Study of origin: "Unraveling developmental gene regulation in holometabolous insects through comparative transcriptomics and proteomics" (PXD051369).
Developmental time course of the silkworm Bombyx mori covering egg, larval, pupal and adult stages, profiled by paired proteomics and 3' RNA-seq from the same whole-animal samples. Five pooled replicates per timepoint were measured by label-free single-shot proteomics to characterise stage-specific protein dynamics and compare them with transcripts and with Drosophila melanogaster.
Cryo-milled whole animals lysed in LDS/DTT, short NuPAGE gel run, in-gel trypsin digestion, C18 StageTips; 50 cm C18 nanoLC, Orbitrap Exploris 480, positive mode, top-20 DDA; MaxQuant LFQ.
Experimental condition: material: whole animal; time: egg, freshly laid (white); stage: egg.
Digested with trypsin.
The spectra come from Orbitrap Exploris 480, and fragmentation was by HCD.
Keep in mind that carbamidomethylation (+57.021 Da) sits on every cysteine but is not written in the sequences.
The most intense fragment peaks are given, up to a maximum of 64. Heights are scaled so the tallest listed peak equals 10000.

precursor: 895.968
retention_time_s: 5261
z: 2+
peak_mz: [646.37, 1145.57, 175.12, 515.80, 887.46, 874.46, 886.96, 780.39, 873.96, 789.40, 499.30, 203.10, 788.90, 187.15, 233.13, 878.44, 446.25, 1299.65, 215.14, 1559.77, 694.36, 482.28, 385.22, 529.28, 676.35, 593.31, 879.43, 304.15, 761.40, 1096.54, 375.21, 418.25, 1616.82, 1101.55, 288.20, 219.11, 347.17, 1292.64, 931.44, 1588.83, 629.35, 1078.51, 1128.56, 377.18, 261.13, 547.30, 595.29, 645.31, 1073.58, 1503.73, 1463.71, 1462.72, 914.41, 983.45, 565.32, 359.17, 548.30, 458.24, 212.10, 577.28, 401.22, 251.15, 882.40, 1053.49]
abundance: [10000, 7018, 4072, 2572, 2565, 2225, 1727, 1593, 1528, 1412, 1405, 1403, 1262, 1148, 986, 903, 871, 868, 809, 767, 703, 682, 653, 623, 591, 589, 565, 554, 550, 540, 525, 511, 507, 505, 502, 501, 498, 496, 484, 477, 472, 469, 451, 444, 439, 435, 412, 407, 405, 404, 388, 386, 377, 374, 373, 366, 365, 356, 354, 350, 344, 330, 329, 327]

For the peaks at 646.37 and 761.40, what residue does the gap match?
Observed 115.03, residue mass 115.03, matched to aspartate (D).

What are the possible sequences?
LTPYGNDRLDFPNIR [99%]

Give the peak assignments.
175.12 (y(1) +R), 288.20 (y(2) +I), 499.30 (y(4) +PN), 646.37 (y(5) +F), 761.40 (y(6) +D), 515.80 (y(8)^2 +RL), 788.90 (y(13)^2), 215.14 (b(2) +LT), 1145.57 (b(10)), 1292.64 (b(11) +F), 1503.73 (b(13) +PN), 1616.82 (b(14) +I), 385.22 (y(3)-NH3), 482.28 (y(4)-NH3), 629.35 (y(5)-NH3), 1299.65 (y(11)-NH3), 1462.72 (y(12)-NH3), 1559.77 (y(13)-NH3), 780.39 (y(13)-NH3^2), 187.15 (a(2)), 1588.83 (a(14)), 886.96 (precursor-H2O^2), 887.46 (precursor-NH3^2), 212.10 (int PN), 233.13 (int PY-CO), 261.13 (int PY), 359.17 (int FPN), 789.40 (y(13)^2+i)

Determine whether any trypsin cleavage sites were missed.
1; cleavage was missed after R8.

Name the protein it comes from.
Phenoloxidase subunit 1 (Q27451), residues 420 to 434; it is shared, with other genes numbering 2.